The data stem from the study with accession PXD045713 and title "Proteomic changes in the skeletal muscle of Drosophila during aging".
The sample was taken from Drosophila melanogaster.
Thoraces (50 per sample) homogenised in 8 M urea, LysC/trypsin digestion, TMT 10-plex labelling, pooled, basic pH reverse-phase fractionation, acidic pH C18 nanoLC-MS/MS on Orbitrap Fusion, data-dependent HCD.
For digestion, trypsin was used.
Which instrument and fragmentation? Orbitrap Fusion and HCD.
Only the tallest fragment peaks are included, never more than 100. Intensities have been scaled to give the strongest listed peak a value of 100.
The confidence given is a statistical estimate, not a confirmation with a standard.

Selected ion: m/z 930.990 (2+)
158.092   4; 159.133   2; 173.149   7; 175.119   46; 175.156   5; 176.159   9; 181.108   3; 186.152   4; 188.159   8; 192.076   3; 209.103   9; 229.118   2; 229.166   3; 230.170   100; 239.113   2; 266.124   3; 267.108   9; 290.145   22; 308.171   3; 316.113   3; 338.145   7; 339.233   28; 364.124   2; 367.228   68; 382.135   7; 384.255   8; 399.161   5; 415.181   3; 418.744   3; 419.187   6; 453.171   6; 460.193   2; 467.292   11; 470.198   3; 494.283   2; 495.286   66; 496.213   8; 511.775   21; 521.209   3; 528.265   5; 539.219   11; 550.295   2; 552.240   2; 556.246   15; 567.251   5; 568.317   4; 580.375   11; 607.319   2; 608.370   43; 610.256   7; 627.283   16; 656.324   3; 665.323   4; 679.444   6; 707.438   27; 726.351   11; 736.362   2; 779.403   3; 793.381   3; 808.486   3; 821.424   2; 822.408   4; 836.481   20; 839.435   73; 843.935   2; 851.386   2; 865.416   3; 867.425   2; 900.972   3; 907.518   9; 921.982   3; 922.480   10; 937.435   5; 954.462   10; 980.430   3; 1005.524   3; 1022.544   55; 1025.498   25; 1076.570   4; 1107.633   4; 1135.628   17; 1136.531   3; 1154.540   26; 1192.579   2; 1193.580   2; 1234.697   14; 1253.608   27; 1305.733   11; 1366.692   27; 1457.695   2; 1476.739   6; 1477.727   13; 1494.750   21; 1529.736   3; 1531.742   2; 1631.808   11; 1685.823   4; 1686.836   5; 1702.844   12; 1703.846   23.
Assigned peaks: y1 at 175.119, y2 at 290.145, y3 at 419.187, y4 at 556.246, y5 at 627.283, y6 at 726.351, y7 at 839.435, y8 at 954.462, y9 at 1025.498, y10 at 1154.540, y11 at 1253.608, y12 at 1366.692, y13 at 1494.750, b1 at 367.228, b2 at 495.286, b3 at 608.370, b4 at 707.438, b5 at 836.481, b6 at 907.518, b7 at 1022.544, b7^2 at 511.775, b8 at 1135.628, b8^2 at 568.317, b9 at 1234.697, b10 at 1305.733, b13^2 at 843.935, y1-17 at 158.092, y4-17 at 539.219, y5-17 at 610.256, y7-18 at 821.424, y7-17 at 822.408, y8-17 at 937.435, y10-18 at 1136.531, y13-18 at 1476.739, y13-17 at 1477.727, b7-17 at 1005.524, a1 at 339.233, a2 at 467.292, a3 at 580.375, a4 at 679.444, a5 at 808.486, a8 at 1107.633, precursor-18^2 at 921.982, precursor-17^2 at 922.480, internal-AH-28 at 181.108, internal-AH at 209.103, internal-VE at 229.118, internal-HE-28 at 239.113, internal-HE at 267.108, internal-VAH at 308.171, internal-EAD at 316.113, internal-AHE at 338.145, internal-HED-18 at 364.124, internal-HED at 382.135, internal-VEAD at 415.181, internal-AHED at 453.171, tag ion at 230.170
Interpretation: [+229.1629]-HQLVEADIVAHEDR [99%]
Formula: C77[13C]4H130N23[15N]O26 | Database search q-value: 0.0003 | Protein: Spectrin alpha chain (alpha-Spec, P13395) | Residues: 1648-1661 | Measured neutral mass: 1859.965 Da